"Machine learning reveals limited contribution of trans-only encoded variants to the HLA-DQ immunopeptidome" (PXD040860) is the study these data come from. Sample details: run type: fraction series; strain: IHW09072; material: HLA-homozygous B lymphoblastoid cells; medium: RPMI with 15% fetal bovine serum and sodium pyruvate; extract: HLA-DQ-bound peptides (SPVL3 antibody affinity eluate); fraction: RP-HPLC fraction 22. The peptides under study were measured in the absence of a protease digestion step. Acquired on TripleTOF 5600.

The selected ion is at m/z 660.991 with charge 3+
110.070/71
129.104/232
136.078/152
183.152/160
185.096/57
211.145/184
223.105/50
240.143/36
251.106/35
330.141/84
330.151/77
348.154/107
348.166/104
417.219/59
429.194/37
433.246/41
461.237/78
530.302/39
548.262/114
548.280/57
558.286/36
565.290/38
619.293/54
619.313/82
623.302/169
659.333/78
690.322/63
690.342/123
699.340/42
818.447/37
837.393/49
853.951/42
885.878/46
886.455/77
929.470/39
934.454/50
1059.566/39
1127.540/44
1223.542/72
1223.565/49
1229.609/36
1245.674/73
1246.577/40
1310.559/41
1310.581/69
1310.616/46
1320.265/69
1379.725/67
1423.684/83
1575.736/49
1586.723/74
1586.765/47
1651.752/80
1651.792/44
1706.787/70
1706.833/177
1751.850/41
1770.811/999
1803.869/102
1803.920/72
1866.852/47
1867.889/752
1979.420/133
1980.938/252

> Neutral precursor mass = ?
Taking the proton mass 1.00728 off the m/z and then multiplying by 3 gives 1979.951 Da.

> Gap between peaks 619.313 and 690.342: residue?
The interval measures 71.029 and matches alanine (A), residue mass 71.037.

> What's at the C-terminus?
Threonine (T).

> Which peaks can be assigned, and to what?
- imm. Y, 136.08
- a2, 183.15
- b2, 211.15
- int(SY), 251.11
- a5, 530.30
- y5, 548.26
- b5, 558.29
- y6, 619.31
- y17+++, 623.30
- y7, 690.34
- y8, 818.45
- y15++, 837.39
- y9-H2O, 929.47
- y17++, 934.45
- y11, 1223.57
- y12, 1310.58
- y13, 1423.68
- y14, 1586.72
- y16-CH4SO, 1706.83
- y16, 1770.81
- y17, 1867.89

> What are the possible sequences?
IPPSYISEM[Oxidation]EKAAKQGDT 0.99